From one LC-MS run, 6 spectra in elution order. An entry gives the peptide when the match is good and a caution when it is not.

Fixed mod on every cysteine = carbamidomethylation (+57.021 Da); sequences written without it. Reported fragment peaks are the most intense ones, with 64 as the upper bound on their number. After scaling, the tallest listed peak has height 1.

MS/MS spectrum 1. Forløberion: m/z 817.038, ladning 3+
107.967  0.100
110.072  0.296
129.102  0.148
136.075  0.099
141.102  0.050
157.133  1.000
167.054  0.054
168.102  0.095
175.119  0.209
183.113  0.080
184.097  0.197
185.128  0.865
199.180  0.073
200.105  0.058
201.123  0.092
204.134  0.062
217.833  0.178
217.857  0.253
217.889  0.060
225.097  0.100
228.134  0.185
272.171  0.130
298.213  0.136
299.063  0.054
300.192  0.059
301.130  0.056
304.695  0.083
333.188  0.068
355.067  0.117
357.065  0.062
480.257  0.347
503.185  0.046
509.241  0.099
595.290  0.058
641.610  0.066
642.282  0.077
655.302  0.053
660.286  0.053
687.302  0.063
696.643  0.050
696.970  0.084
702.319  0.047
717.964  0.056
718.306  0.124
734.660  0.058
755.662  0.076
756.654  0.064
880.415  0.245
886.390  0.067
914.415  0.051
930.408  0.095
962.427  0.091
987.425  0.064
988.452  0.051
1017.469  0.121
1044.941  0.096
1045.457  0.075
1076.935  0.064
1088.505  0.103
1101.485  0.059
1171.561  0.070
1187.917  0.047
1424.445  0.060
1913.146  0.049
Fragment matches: a2 (157.133); b2 (185.128); y4 (480.257); immonium H (110.072); y7 (880.415); y1 (175.119); int(LN) (228.134); b3 (298.213); y8 (1017.469); y9 (1088.505); int(SH) (225.097); immonium Y (136.075); y8++ (509.241); y18+++ (755.662); y3 (333.188); y5 (595.290); int(HY) (301.130); int(N[Deamidated]SHY) (503.185)
What it could be:
1. ALLNN[Deamidated]SHYYHM[Oxidation]AHGK[Succinyl]DFASR (confidence 0.20)
2. ALLN[Deamidated]NSHYYHM[Oxidation]AHGK[Succinyl]DFASR (confidence 0.15)
Precursor neutral mass: 2448.092 Da

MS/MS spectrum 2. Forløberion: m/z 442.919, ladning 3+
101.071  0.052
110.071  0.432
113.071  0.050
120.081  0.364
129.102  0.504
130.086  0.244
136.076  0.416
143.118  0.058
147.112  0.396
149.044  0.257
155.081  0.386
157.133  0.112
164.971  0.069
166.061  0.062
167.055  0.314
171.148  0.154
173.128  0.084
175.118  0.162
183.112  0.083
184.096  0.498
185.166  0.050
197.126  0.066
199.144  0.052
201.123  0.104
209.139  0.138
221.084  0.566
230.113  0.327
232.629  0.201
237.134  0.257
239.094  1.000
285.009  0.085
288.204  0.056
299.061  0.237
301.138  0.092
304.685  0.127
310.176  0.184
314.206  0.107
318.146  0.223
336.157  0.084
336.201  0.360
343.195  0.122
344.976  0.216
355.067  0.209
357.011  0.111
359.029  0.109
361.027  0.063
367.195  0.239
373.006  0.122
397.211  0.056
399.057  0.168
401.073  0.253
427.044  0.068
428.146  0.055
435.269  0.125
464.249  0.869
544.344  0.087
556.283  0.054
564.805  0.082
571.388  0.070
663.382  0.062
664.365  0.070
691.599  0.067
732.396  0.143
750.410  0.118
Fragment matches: y4 (464.249); y1-H2O (129.102); immonium H (110.071); immonium Y (136.076); y1 (147.112); b3 (336.201); y1-NH3 (130.086); y3 (367.195); int(PGY) (318.146); y4++ (232.629); y2 (310.176); a2 (171.148); b6-H2O (732.396); b4 (435.269); b6 (750.410); y9++ (564.805); y6 (664.365); b5 (663.382); y9-NH3++ (556.283); b2 (199.144)
What it could be:
1. VVHVK[Succinyl]SLPGYK (confidence 0.90)
Modifications: succinylation on K5
Chemical formula: C62H99N15O17
Monoisotopic mass: 1325.7343 Da
Share of listed intensity explained: 39%
Protein: Isocitrate dehydrogenase [NAD] subunit, mitochondrial (Idh3b, Q91VA7)
Precursor neutral mass: 1325.735 Da
Order taken from the database: none

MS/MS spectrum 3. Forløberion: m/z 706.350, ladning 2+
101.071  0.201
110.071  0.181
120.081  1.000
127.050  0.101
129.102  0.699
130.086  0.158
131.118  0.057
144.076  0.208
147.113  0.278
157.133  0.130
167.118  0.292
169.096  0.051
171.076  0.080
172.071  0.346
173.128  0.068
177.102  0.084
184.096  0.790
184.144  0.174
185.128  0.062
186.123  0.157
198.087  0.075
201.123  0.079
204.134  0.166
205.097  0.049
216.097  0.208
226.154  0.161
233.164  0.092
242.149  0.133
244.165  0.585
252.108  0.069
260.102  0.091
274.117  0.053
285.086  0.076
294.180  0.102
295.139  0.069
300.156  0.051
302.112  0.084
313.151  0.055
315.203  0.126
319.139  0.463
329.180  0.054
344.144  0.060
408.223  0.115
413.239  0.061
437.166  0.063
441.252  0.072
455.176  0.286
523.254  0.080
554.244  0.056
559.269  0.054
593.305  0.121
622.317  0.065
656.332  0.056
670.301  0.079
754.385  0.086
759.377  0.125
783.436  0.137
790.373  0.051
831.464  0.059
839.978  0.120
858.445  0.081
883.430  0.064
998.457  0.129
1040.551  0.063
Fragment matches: immonium F (120.081); y1-H2O (129.102); b2-H2O (167.118); y1 (147.113); y1-NH3 (130.086); a2 (157.133); y9 (998.457); y2 (294.180); y7 (754.385); y3 (441.252); y8 (883.430); b2 (185.128); b3 (413.239)
What it could be:
1. IAK[Succinyl]DEGANAFFK picked at isotope +1 (confidence 0.90)
Modifications: succinylation on K3
Chemical formula: C64H95N15O21
Monoisotopic mass: 1409.6827 Da
Share of listed intensity explained: 31%
Protein: ADP/ATP translocase 1 (Slc25a4, P48962)
Precursor neutral mass: 1410.685 Da (M+1 peak)
Order taken from the database: I1-A2, G6-A9

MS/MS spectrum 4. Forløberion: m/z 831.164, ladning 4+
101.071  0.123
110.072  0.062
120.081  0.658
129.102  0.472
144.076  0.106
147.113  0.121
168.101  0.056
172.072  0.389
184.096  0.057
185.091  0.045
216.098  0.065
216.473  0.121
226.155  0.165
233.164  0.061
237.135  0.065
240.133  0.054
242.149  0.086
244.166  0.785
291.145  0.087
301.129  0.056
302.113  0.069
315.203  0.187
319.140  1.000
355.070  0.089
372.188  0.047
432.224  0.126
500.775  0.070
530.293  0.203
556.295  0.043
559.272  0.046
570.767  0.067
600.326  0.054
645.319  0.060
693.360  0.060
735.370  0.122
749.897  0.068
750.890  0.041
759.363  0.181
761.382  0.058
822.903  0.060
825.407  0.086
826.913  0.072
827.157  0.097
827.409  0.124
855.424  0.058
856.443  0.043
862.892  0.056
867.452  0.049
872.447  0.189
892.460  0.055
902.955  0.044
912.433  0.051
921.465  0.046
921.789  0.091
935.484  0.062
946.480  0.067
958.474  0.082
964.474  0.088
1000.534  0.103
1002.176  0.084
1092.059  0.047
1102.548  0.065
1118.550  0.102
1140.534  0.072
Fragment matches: nothing assigned
What it could be: no peptide assigned
Precursor neutral mass: 3320.627 Da

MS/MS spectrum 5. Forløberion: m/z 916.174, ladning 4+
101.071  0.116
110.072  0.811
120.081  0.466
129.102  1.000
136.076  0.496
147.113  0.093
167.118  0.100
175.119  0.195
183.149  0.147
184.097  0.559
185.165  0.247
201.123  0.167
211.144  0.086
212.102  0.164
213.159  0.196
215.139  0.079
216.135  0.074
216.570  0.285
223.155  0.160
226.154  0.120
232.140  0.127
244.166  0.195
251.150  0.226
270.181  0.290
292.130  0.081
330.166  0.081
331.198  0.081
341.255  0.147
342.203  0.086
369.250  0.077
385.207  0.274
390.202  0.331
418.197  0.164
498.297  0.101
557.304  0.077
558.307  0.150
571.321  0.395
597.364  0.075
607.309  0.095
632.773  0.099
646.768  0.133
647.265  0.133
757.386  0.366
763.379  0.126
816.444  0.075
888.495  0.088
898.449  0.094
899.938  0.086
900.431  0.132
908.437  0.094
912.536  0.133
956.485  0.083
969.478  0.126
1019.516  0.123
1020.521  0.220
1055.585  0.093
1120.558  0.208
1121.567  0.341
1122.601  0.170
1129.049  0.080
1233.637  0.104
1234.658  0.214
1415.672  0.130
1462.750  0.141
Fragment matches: immonium H (110.072); immonium F (120.081); y6 (757.386); y17++ (1020.521); y1 (175.119); a1 (201.123); b10++ isotope (647.265); b10++ (646.768); immonium Q (101.071); y9 (1055.585); y15++ (899.938); y16++ (956.485); a2 (330.166)
What it could be:
1. K[Succinyl]EGSSHN[Deamidated]WQHITDQIGMFCFTGLKPEQVER picked at isotope +1 (confidence 0.30)
2. K[Succinyl]EGSSHNWQ[Deamidated]HITDQIGMFCFTGLKPEQVER picked at isotope +1 (confidence 0.10)
Precursor neutral mass: 3660.667 Da (M+1 peak)

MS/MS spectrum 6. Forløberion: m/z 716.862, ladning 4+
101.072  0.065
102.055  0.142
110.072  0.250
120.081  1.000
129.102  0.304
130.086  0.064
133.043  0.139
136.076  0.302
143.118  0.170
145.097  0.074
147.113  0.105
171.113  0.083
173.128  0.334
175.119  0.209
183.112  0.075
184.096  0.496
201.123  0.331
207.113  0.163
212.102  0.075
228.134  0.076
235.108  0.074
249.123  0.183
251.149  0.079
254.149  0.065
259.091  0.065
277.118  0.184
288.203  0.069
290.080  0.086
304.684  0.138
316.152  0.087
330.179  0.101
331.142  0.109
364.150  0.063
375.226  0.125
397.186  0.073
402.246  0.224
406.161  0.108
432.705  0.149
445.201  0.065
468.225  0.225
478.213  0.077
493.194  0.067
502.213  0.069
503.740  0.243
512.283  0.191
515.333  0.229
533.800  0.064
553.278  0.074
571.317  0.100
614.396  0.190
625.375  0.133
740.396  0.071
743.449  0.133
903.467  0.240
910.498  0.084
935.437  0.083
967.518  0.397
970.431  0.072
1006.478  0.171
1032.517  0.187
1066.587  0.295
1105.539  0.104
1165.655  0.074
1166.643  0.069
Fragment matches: immonium H (110.072); b10++ (503.740); y7 (903.467); y4 (515.333); b9++ (468.225); y3 (402.246); y1 (175.119); y5 (614.396); y8 (1032.517); b10 (1006.478); b8++ (432.705); immonium E (102.055); immonium C(cam) (133.043); y6 (743.449); b11 (1105.539); b9 (935.437); b11++ (553.278); b7++ (397.186); int(SK[Succinyl]EG) (502.213); y2 (288.203); b3 (254.149)
What it could be:
1. PVGHCLEAAAVLSK[Succinyl]EGIECEVINLR (confidence 0.90)
Modifications: succinylation on K14
Chemical formula: C122H202N34O41S2
Monoisotopic mass: 2863.4208 Da
Share of listed intensity explained: 32%
Protein: Pyruvate dehydrogenase E1 component subunit beta, mitochondrial (Pdhb, Q9D051)
Precursor neutral mass: 2863.419 Da
Order taken from the database: P1-G3, H4-E7, L12-I17

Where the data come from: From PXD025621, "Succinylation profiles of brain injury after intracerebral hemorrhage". The material is from Mus musculus. The study asks how lysine succinylation of brain proteins changes after intracerebral hemorrhage in mice. Hemorrhage was induced by collagenase injection into the left striatum, with saline-injected sham controls. Brain tissue was taken 3 days later for label-free quantitative succinylproteomics, with three biological replicates per group. Brain tissue lysed in urea buffer with nicotinamide and trichostatin A, trypsin-digested, succinyllysine peptides enriched with antibody beads, C18 ZipTip desalting; EASY-nLC 1200 reverse-phase gradient, Q Exactive HF(-X) data-dependent HCD, label-free quantification. Proteins were proteolysed with trypsin. Setup: Q Exactive HF, HCD.